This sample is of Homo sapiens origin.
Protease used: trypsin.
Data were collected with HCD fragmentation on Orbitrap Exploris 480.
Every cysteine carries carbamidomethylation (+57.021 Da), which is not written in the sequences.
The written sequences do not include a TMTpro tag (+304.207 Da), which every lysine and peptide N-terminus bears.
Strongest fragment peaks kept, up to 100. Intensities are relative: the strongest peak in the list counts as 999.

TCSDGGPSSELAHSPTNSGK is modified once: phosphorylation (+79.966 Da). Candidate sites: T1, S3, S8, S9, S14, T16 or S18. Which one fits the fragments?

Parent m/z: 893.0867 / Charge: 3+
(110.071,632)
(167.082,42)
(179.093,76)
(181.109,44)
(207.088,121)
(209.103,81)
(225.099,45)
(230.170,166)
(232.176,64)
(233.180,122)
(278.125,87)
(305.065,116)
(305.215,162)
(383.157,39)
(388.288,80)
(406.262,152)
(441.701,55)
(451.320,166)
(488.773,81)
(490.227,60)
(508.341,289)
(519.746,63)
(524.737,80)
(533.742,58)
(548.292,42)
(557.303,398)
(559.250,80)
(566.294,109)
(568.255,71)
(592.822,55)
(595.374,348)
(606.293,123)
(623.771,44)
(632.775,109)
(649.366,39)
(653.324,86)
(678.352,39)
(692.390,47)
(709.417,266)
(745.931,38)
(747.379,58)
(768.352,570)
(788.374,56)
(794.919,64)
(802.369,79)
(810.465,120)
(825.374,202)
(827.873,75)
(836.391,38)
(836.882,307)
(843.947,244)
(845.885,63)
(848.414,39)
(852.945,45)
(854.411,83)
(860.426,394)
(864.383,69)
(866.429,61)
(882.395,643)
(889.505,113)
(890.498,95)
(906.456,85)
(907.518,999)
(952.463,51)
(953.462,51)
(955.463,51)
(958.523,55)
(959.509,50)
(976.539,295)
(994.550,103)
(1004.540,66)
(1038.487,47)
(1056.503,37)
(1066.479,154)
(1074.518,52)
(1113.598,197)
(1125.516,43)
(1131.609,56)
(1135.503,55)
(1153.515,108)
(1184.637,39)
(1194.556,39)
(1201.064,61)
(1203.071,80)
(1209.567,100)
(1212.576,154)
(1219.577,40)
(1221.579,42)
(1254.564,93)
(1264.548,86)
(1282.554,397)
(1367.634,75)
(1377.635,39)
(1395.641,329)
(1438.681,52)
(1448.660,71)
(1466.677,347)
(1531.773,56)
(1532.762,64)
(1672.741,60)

Ion(s) y(5) at 810.465 and y(6) at 907.518: match for S14, no match for T16. Evidence: y(3) at 595.374, y(4) at 709.417 and y(6) at 907.518. Fits S14. Does not fit S18. The ion evidence from b(10) at 1282.554, b(11) at 1395.641 and b(12) at 1466.677 matches a modified S14 and not a modification on S9. Site: S14. Peptide: TCSDGGPSSELAHS(ph)PTNSGK.

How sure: 0.99
Marked peaks:
110.071,imm. H
181.109,int. AH-CO
209.103,int. AH
305.065,int. HS(ph)
305.215,whole tag
406.262,b(1)
451.320,y(1)
488.773,y(7)-H3PO4++
508.341,y(2)
557.303,y(8)-H3PO4++
566.294,b(2)
592.822,y(9)-H3PO4++
595.374,y(3)
606.293,y(8)++
649.366,y(10)-H3PO4++
653.324,b(3)
692.390,y(4)-NH3
709.417,y(4)
768.352,b(4)
802.369,b(13)++
810.465,y(5)
825.374,b(5)
836.882,b(14)-H3PO4++
860.426,parent-H3PO4+++
864.383,b(6)-H2O
882.395,b(6)
889.505,y(6)-H2O
890.498,y(6)-NH3
907.518,y(6)
976.539,y(7)-H3PO4
1038.487,a(8)
1056.503,y(7)-H2O
1066.479,b(8)
1074.518,y(7)
1113.598,y(8)-H3PO4
1125.516,a(9)
1135.503,b(9)-H2O
1153.515,b(9)
1184.637,y(9)-H3PO4
1194.556,y(8)-NH3
1254.564,a(10)
1264.548,b(10)-H2O
1282.554,b(10)
1377.635,b(11)-H2O
1395.641,b(11)
1438.681,a(12)
1448.660,b(12)-H2O
1466.677,b(12)